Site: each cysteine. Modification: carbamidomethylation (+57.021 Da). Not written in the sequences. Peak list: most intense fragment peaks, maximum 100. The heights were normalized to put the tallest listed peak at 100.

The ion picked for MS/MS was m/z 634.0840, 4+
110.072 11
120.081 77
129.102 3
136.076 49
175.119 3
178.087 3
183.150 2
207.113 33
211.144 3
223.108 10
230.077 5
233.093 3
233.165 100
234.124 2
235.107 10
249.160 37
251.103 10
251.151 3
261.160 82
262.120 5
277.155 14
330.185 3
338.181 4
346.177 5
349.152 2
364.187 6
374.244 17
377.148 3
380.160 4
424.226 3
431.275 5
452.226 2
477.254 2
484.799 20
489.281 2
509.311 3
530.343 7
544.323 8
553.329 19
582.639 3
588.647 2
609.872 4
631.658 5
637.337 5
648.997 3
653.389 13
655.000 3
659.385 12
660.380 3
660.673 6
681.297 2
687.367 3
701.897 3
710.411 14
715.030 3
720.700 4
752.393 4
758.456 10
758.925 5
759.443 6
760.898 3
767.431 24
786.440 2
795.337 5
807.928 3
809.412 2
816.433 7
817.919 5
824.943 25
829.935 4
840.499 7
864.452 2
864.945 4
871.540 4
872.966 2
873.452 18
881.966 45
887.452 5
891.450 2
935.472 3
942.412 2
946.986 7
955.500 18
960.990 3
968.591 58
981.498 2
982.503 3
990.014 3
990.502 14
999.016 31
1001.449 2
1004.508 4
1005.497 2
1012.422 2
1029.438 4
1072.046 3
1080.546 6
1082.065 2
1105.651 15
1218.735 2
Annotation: 431.275 is y3 +QRK; 530.343 is y4 +V; 659.385 is y5 +E; 758.456 is y6 +V; 871.540 is y7 +L; 968.591 is y8 +P; 484.799 is y8(2+); 1105.651 is y9 +H; 553.329 is y9(2+); 1218.735 is y10 +I; 609.872 is y10(2+); 653.389 is y11(2+) +S; 710.411 is y12(2+) +N; 767.431 is y13(2+) +N; 824.943 is y14(2+) +D; 881.966 is y15(2+) +N; 955.500 is y16(2+) +F; 637.337 is y16(3+); 999.016 is y17(2+) +S; 1080.546 is y18(2+) +Y; 720.700 is y18(3+); 261.160 is b2 +LF; 374.244 is b3 +L; 129.102 is y1-18; 544.323 is y9-18(2+); 701.897 is y12-17(2+); 816.433 is y14-17(2+); 872.966 is y15-18(2+); 873.452 is y15-17(2+); 946.986 is y16-17(2+); 990.014 is y17-18(2+); 990.502 is y17-17(2+); 233.165 is a2; 183.150 is internal PL-28; 207.113 is internal SF-28; 211.144 is internal PL; 223.108 is internal YS-28; 230.077 is internal ND; 233.093 is internal YS-18; 234.124 is internal FN-28; 235.107 is internal SF; 249.160 is internal LY-28; 251.103 is internal YS; 251.151 is internal IH; 262.120 is internal FN; 277.155 is internal LY; 338.181 is internal SIH; 346.177 is internal LYS-18; 349.152 is internal SFN; 364.187 is internal LYS; 377.148 is internal FND; 424.226 is internal FLY; 452.226 is internal NSIH; 110.072 is immonium H; 120.081 is immonium F; 136.076 is immonium Y
Leading candidate: LFLYSFNDNNSIHPLVEVQRK (0.99)
Modified residues: none
Calculated mass: 2532.3125 Da
Share of listed intensity explained: 86%
Backbone bonds with an ion: 17 of 20
Source protein: Diphthine methyltransferase (DPH7, Q9BTV6)
Location: 66-86
Protein's organism: Homo sapiens
Precursor neutral mass: 2532.307 Da
Residues whose order the peaks leave open: L1-F2, Q19-K21

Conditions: The sample was sourced from Homo sapiens. The digest was prepared with trypsin. Which fragmentation method? HCD.